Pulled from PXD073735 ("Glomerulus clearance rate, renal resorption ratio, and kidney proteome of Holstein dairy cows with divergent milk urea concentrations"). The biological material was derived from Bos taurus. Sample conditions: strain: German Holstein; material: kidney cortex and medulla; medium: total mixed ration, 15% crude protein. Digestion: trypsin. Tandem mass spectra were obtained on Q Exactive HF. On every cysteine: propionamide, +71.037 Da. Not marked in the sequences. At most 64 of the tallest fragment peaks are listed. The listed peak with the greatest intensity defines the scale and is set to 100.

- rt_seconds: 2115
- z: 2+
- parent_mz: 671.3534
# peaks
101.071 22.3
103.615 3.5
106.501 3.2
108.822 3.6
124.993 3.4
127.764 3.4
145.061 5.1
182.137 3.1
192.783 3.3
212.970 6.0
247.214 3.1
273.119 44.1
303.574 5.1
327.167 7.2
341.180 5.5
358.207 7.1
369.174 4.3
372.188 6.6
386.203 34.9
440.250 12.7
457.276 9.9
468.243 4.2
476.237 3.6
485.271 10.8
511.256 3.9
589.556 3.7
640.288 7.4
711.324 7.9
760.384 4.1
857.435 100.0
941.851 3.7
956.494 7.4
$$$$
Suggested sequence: SGQLVPGGVAEEAK - good
Elemental formula: C57H96N16O21
Theoretical neutral mass: 1340.6936 Da
Backbone bonds with an ion: 6 of 13
Residues whose order the peaks leave open: S1-G2, G7-A10, E11-K14
Assignments:
- imm Q, 101.071
- b2, 145.061
- b3, 273.119
- a4, 358.207
- b4-NH3, 369.174
- b4, 386.203
- a5, 457.276
- b5-NH3, 468.243
- y4, 476.237
- b5, 485.271
- y8, 760.384
- y9, 857.435
- y10, 956.494